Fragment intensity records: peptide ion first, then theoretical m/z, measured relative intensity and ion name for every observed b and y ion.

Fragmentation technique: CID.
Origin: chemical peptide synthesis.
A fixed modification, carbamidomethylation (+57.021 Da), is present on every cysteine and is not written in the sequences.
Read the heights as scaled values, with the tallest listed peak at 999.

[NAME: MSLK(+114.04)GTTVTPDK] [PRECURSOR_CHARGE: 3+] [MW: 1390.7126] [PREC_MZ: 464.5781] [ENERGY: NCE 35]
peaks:
	147.113 <80> y_1
	219.080 <110> b_2
	230.624 <70> y_4++
	262.140 <110> y_2
	280.158 <80> y_5++
	287.655 <90> b_4++
	316.165 <20> b_5++
	330.682 <120> y_6++
	332.164 <120> b_3
	359.193 <260> y_3
	366.689 <160> b_6++
	381.206 <60> y_7++
	409.716 <100> y_8++
	417.213 <240> b_7++
	460.240 <60> y_4
	517.271 <150> b_9++
	530.785 <160> y_9++
	559.309 <999> y_5
	565.797 <220> b_10++
	574.302 <290> b_4
	587.327 <240> y_10++
	623.311 <260> b_11++
	631.323 <699> b_5
	660.356 <240> y_6
	732.371 <140> b_6
	761.404 <20> y_7
	818.425 <50> y_8
	833.419 <50> b_7

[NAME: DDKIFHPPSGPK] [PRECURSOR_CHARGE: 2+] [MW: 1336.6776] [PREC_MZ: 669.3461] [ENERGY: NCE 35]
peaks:
	244.166 <10> y_2
	301.187 <10> y_3
	359.156 <40> b_3
	360.195 <20> y_7++
	472.240 <200> b_4
	485.272 <70> y_5
	490.272 <40> y_9++
	554.319 <480> y_10++
	582.325 <999> y_6
	596.293 <30> b_11++
	611.833 <380> y_11++
	619.309 <140> b_5
	719.383 <330> y_7
	756.367 <709> b_6
	853.420 <20> b_7
	866.452 <559> y_8
	979.536 <210> y_9
	1037.505 <10> b_9
	1094.526 <20> b_10

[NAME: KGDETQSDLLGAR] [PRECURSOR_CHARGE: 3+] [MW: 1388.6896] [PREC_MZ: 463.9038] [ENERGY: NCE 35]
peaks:
	175.119 <20> y_1
	208.634 <50> y_4++
	246.156 <40> y_2
	265.176 <40> y_5++
	303.178 <999> y_3
	322.690 <10> y_6++
	330.153 <40> b_6++
	366.206 <30> y_7++
	373.669 <30> b_7++
	416.262 <380> y_4
	430.193 <30> b_4
	431.183 <130> b_8++
	487.725 <340> b_9++
	529.346 <80> y_5
	531.241 <40> b_5
	544.267 <789> b_10++
	545.280 <669> y_10++
	572.778 <100> b_11++
	608.296 <20> b_12++
	631.305 <20> y_12++
	644.373 <40> y_6
	659.299 <40> b_6
	731.405 <60> y_7
	746.332 <10> b_7
	861.358 <110> b_8
	974.443 <150> b_9

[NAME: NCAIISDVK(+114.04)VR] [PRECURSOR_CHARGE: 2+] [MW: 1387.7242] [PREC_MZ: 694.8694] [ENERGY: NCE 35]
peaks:
	274.187 <70> y_2
	275.081 <290> b_2
	346.118 <559> b_3
	365.714 <20> y_5++
	459.202 <490> b_4
	516.325 <230> y_3
	522.314 <20> y_8++
	557.833 <50> y_9++
	558.279 <70> b_9++
	572.286 <240> b_5
	607.814 <10> b_10++
	615.394 <200> y_4
	637.848 <480> y_10++
	659.318 <110> b_6
	730.421 <260> y_5
	774.345 <70> b_7
	817.453 <979> y_6
	873.413 <100> b_8
	930.537 <999> y_7
	1043.621 <250> y_8
	1114.658 <220> y_9
	1115.551 <130> b_9
	1214.620 <80> b_10

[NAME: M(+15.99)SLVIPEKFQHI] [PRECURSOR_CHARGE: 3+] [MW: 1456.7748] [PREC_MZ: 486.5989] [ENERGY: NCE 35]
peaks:
	235.075 <122> b_2
	269.161 <41> y_2
	336.695 <82> y_5++
	348.159 <163> b_3
	401.216 <41> y_6++
	447.227 <61> b_4
	449.743 <999> y_7++
	506.285 <408> y_8++
	544.288 <102> y_4
	555.819 <449> y_9++
	560.311 <41> b_5
	595.318 <41> b_10++
	612.361 <387> y_10++
	655.877 <245> y_11++
	663.847 <102> b_11++
	672.383 <82> y_5
	898.478 <143> y_7

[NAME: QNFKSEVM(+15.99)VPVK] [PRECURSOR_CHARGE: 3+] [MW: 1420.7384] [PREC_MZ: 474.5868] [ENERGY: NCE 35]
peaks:
	147.113 <105> y_1
	295.173 <210> y_5++
	343.234 <473> y_3
	344.707 <263> y_6++
	417.211 <105> b_7++
	442.302 <526> y_4
	452.744 <210> y_8++
	516.792 <263> y_9++
	518.272 <53> b_4
	588.790 <105> b_10++
	589.338 <946> y_5
	590.326 <999> y_10++
	638.324 <210> b_11++
	647.347 <210> y_11++
	688.406 <368> y_6
	817.449 <105> y_7

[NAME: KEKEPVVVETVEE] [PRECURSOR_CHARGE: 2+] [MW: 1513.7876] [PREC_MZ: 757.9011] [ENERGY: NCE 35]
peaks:
	258.145 <20> b_2
	277.103 <80> y_2
	376.171 <50> y_3
	386.240 <40> b_3
	405.740 <20> b_7++
	455.274 <60> b_8++
	477.219 <70> y_4
	515.282 <140> b_4
	519.795 <50> b_9++
	570.319 <200> b_10++
	606.262 <260> y_5
	612.335 <40> b_5
	619.853 <340> b_11++
	629.332 <20> y_11++
	684.374 <999> b_12++
	693.854 <140> y_12++
	705.330 <220> y_6
	711.404 <280> b_6
	804.399 <60> y_7
	810.472 <619> b_7
	909.540 <629> b_8
	1000.520 <180> y_9
	1038.583 <380> b_9
	1129.562 <40> y_10
	1139.631 <190> b_10
	1238.699 <450> b_11
	1257.657 <60> y_11
	1367.742 <20> b_12
	1386.700 <80> y_12

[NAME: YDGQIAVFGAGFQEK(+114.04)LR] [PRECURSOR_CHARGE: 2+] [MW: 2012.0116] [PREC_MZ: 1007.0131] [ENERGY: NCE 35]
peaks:
	336.119 <10> b_3
	464.178 <50> b_4
	530.341 <70> y_3
	531.788 <40> y_8++
	560.299 <30> y_9++
	577.262 <50> b_5
	633.833 <40> y_10++
	648.299 <60> b_6
	659.383 <90> y_4
	718.886 <10> y_12++
	747.367 <130> b_7
	775.428 <40> y_13++
	787.442 <130> y_5
	867.968 <250> y_15++
	894.436 <110> b_8
	925.481 <10> y_16++
	934.510 <130> y_6
	951.457 <40> b_9
	991.532 <360> y_7
	1022.494 <40> b_10
	1062.569 <190> y_8
	1079.516 <30> b_11
	1119.591 <789> y_9
	1226.584 <30> b_12
	1266.659 <999> y_10
	1354.643 <20> b_13
	1365.727 <300> y_11
	1436.765 <320> y_12
	1483.685 <20> b_14
	1549.849 <50> y_13
	1725.823 <20> b_15
	1838.907 <30> b_16

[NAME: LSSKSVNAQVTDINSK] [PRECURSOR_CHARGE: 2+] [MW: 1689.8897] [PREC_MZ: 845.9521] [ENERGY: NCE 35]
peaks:
	348.188 <250> y_3
	416.250 <80> b_4
	461.272 <509> y_4
	503.282 <140> b_5
	558.306 <20> b_11++
	576.299 <290> y_5
	594.815 <20> y_11++
	602.351 <250> b_6
	615.820 <30> b_12++
	638.331 <20> y_12++
	672.362 <20> b_13++
	677.346 <709> y_6
	702.378 <310> y_13++
	716.394 <180> b_7
	729.383 <30> b_14++
	745.894 <509> y_14++
	772.899 <80> b_15++
	776.415 <460> y_7
	787.431 <210> b_8
	789.410 <140> y_15++
	904.473 <340> y_8
	915.489 <170> b_9
	975.511 <509> y_9
	1014.558 <340> b_10
	1089.553 <999> y_10
	1115.605 <150> b_11
	1188.622 <430> y_11
	1230.632 <569> b_12
	1275.654 <979> y_12
	1343.717 <260> b_13
	1403.749 <30> y_13
	1457.759 <120> b_14
	1490.781 <20> y_14
	1544.792 <30> b_15

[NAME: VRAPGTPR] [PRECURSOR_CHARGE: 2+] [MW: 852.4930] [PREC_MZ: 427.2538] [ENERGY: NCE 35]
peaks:
	175.119 <140> y_1
	212.637 <80> b_4++
	256.177 <400> b_2
	264.150 <100> y_5++
	272.172 <130> y_2
	291.672 <20> b_6++
	299.669 <100> y_6++
	327.214 <160> b_3
	340.198 <10> b_7++
	373.219 <20> y_3
	377.720 <80> y_7++
	430.241 <30> y_4
	481.288 <60> b_5
	527.294 <729> y_5
	582.336 <519> b_6
	598.331 <999> y_6
	679.389 <70> b_7